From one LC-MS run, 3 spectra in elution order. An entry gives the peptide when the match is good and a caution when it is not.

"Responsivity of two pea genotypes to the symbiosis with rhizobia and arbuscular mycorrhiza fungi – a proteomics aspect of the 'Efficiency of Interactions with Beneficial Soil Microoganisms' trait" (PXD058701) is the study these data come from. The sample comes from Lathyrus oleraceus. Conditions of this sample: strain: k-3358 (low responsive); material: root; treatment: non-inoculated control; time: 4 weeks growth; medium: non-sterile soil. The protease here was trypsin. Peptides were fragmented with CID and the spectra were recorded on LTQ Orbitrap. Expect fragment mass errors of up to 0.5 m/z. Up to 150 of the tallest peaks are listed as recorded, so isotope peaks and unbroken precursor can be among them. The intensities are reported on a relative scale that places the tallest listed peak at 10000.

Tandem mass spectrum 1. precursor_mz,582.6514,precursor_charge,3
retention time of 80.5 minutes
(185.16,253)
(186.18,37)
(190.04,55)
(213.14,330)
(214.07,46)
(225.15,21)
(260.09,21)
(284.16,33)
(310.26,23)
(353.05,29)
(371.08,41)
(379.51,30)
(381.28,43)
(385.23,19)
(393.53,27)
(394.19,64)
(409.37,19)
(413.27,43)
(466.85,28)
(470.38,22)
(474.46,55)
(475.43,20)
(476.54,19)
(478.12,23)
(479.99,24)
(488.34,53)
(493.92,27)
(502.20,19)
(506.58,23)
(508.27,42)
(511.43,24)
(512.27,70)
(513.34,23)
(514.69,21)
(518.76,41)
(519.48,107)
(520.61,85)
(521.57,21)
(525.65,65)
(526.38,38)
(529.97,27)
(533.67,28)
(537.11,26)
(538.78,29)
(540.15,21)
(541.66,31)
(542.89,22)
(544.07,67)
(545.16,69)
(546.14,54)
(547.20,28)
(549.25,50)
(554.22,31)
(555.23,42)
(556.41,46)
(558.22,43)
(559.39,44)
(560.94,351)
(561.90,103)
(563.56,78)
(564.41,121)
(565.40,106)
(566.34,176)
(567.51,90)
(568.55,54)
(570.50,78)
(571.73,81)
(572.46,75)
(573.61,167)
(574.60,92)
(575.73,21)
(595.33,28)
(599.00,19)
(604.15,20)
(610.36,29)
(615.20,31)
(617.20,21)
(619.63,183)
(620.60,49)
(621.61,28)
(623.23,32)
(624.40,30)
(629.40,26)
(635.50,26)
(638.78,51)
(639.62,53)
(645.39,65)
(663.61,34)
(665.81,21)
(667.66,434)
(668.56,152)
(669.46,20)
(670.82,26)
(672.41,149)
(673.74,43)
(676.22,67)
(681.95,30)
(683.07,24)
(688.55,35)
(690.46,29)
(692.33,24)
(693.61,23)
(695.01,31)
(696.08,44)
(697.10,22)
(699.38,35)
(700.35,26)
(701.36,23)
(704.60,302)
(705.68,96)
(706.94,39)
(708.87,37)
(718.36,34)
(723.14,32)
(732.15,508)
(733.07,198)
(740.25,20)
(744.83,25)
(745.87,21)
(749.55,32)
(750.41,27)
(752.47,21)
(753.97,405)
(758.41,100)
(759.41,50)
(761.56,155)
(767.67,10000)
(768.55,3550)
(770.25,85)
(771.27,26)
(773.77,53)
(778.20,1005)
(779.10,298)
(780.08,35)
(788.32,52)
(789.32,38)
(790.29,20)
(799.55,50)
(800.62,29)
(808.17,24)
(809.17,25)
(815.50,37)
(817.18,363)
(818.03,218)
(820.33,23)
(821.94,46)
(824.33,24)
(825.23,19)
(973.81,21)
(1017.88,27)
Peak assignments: no assignments
Best hit: no confident match

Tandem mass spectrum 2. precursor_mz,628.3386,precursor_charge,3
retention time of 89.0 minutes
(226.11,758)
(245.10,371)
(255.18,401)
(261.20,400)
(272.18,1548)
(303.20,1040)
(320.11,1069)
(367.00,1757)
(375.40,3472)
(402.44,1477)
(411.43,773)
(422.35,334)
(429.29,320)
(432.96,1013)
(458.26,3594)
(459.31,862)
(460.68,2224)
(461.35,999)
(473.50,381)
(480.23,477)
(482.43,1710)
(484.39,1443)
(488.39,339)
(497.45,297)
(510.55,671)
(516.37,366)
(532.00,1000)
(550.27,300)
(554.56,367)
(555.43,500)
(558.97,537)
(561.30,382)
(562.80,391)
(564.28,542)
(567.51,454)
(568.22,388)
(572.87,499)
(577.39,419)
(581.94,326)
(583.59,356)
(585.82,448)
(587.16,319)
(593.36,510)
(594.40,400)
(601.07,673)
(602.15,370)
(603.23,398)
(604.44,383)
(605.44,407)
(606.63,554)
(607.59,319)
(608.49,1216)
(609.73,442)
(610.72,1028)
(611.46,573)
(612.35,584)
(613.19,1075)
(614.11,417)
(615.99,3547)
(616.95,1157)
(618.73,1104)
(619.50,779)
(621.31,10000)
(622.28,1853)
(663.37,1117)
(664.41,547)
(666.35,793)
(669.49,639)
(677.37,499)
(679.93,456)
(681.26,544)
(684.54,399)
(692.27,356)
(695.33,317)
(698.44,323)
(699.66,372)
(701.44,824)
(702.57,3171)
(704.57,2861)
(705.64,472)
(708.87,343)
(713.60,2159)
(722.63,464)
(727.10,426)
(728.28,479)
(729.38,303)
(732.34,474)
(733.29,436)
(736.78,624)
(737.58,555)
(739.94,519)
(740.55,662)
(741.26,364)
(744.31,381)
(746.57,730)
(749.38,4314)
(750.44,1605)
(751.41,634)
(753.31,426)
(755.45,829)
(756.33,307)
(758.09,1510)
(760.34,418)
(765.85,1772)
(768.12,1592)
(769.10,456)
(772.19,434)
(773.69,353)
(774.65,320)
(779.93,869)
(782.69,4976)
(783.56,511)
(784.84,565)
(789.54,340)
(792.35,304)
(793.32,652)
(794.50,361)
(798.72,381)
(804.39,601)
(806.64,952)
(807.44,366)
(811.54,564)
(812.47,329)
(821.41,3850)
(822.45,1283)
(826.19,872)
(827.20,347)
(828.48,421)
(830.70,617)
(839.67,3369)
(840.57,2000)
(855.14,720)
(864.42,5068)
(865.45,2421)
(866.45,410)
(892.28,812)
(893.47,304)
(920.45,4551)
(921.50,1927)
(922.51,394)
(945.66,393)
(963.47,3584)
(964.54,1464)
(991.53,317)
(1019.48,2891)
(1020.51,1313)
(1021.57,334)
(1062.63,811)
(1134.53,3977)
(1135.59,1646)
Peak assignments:
y5 621.31
y6 749.38
y6^2 375.40
y8 963.47
y8^2 482.43
b5 550.27
b9 920.45
b9^2 460.68
b11 1134.53
a3 272.18
y5 M+1 622.28
y6 M+1 750.44
b9 M+1 921.50
y8 M+1 964.54
b11 M+1 1135.59
Best hit: DSPYSSLLGLTKFADLR
Match confidence: 55%

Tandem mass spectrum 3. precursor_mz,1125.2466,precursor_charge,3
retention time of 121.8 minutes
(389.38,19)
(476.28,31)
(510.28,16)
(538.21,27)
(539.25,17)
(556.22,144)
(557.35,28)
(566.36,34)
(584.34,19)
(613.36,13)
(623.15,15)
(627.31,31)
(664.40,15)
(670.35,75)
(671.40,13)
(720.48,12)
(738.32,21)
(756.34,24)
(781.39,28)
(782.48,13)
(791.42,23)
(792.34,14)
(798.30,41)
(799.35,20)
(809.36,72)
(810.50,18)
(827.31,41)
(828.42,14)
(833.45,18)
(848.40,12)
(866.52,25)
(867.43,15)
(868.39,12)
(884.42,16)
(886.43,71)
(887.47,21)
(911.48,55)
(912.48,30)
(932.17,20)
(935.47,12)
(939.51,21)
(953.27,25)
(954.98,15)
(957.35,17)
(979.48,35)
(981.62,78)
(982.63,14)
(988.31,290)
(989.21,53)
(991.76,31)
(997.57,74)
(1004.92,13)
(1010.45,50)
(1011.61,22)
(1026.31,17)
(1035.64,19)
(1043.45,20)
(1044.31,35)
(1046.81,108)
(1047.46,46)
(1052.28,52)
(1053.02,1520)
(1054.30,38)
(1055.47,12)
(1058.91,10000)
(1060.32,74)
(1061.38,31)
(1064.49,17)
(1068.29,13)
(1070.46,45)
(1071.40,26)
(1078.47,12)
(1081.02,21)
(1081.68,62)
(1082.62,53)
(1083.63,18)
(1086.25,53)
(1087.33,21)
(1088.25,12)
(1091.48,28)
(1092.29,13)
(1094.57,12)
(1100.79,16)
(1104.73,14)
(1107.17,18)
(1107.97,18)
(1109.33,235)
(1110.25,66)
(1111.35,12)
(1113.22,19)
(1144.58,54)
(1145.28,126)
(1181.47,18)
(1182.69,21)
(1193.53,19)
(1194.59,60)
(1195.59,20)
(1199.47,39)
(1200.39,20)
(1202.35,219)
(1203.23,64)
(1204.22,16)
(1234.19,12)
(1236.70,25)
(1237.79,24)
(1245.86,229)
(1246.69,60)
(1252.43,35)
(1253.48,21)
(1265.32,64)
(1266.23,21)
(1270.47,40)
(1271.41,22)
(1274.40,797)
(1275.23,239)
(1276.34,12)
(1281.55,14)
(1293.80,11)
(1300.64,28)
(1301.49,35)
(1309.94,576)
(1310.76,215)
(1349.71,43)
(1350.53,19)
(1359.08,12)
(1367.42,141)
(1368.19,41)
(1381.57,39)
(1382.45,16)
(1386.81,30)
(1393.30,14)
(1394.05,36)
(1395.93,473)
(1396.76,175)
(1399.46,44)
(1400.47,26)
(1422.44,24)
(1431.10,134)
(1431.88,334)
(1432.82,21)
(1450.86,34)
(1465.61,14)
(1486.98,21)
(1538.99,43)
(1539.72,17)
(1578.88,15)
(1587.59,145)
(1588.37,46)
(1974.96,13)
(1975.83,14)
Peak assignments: no assignments
Best hit: none found